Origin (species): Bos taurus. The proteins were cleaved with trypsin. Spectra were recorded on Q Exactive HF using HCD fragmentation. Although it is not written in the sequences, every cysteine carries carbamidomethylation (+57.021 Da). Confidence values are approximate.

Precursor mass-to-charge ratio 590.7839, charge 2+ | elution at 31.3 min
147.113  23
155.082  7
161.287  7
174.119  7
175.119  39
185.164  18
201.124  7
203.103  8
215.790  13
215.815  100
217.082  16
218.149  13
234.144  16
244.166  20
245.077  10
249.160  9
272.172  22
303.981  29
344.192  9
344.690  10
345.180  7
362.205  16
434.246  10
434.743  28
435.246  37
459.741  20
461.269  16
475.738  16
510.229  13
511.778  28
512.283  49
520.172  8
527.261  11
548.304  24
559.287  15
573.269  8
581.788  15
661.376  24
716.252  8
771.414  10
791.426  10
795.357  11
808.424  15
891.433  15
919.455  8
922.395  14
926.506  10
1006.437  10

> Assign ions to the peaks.
y1 = 147.113, a2 = 217.082, y2 = 234.144, b2 = 245.077, y3-H2O = 344.192, y3-NH3 = 345.180, y3 = 362.205, y8-H2O++ = 459.741, y4 = 461.269, b4 = 520.172, y5 = 548.304, y7 = 808.424, y8-NH3 = 919.455

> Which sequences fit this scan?
DEQM(ox)LSVQSK
Assignment confidence: 90%

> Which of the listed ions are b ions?
b2 and b4.

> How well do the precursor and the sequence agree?
Theoretical m/z 590.7794; mass error +7.7 ppm.